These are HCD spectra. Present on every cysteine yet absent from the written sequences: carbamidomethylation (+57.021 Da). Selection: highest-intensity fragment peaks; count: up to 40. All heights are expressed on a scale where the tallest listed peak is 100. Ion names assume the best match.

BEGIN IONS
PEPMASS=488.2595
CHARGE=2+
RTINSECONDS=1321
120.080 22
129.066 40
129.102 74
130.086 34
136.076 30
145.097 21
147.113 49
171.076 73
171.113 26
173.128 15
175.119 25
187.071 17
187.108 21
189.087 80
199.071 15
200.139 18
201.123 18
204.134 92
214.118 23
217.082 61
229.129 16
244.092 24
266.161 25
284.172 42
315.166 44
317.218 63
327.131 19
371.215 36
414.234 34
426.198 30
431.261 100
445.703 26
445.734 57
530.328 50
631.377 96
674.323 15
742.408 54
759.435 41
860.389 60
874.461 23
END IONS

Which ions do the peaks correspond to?
y1 +K 147.11
y2 +G 204.13
y3 +L 317.22
y4 +N 431.26
y5 +V 530.33
y6 +T 631.38
y7 +Q 759.44
y8 +D 874.46
b2 +TD 217.08
y1-H2O 129.10
y1-NH3 130.09
y2-NH3 187.11
y4-NH3 414.23
y7-NH3 742.41
y7-H2O²⁺ 371.22
b2-H2O 199.07
b3-H2O 327.13
a2 189.09
internal LG 171.11
internal TV-CO 173.13
internal TV 201.12
internal VN 214.12
internal DQ 244.09
internal TVN 315.17

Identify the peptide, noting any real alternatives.
TDQTVNLGK
Match confidence: 0.99

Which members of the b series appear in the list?
b2.

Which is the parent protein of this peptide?
Myosin-binding protein C, slow-type (MYBPC1, Q00872), residues 440 to 448.